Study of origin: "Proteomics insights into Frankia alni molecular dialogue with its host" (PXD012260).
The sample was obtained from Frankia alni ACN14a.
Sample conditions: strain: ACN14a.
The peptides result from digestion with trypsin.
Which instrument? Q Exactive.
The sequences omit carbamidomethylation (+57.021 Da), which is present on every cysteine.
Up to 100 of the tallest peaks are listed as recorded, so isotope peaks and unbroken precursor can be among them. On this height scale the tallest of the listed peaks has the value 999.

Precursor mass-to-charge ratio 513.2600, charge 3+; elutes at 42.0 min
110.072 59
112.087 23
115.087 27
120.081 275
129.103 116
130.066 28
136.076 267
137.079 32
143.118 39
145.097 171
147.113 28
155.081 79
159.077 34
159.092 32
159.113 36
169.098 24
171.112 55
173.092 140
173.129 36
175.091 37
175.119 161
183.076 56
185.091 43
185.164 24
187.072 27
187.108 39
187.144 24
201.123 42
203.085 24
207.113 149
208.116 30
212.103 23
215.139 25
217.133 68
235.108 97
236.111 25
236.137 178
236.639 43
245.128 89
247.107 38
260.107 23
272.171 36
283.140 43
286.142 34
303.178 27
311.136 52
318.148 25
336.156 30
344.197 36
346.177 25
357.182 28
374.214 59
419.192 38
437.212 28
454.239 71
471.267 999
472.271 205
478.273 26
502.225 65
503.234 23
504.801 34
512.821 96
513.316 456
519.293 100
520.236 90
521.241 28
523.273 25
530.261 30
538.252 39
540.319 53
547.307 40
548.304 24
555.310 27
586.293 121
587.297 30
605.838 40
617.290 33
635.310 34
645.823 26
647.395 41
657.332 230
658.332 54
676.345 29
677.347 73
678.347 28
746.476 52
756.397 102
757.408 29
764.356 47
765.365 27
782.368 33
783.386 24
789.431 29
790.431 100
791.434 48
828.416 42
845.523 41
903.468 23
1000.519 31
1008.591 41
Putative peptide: TAYTTPFVADPAQR
P(correct): 99%
Modifications: none | Calculated monoisotopic mass: 1536.7573 Da | Matched intensity: 64% | Backbone bonds with an ion: 11 of 13 | Protein: Phosphoserine aminotransferase (serC, Q0RUF0) | Location: 294-307 | Species: Frankia alni | Stretches of unproven order: T1-A2
Annotated peaks:
| m/z | ion |
|---|---|
| 112.087 | R-NH3 immonium |
| 120.081 | F immonium |
| 136.076 | Y immonium |
| 137.079 | Y immonium isotope |
| 143.118 | int(VA-CO) |
| 145.097 | a2 |
| 155.081 | b2-H2O |
| 159.077 | int(AD-CO) |
| 169.098 | int(PA) |
| 171.112 | int(VA) |
| 173.092 | b2 |
| 175.119 | y1 |
| 187.072 | int(AD) |
| 207.113 | int(AY-CO) |
| 208.116 | int(AY-CO) isotope |
| 217.133 | int(PF-CO) |
| 235.108 | int(AY) |
| 236.111 | int(AY) isotope |
| 236.137 | y4++ |
| 236.639 | y4++ isotope |
| 245.128 | int(PF) |
| 286.142 | int(VAD) |
| 303.178 | y2 |
| 318.148 | b3-H2O |
| 336.156 | b3 |
| 344.197 | int(PFV) |
| 346.177 | int(TPF) |
| 374.214 | y3 |
| 419.192 | b4-H2O |
| 454.239 | y4-NH3 |
| 471.267 | y4 |
| 472.271 | y4 isotope |
| 520.236 | b5-H2O |
| 521.241 | b5-H2O isotope |
| 530.261 | int(PFVAD) |
| 538.252 | b5 |
| 586.293 | y5 |
| 587.297 | y5 isotope |
| 617.290 | b6-H2O |
| 635.310 | b6 |
| 657.332 | y6 |
| 658.332 | y6 isotope |
| 756.397 | y7 |
| 764.356 | b7-H2O |
| 765.365 | b7-H2O isotope |
| 782.368 | b7 |
| 903.468 | y8 |
| 1000.519 | y9 |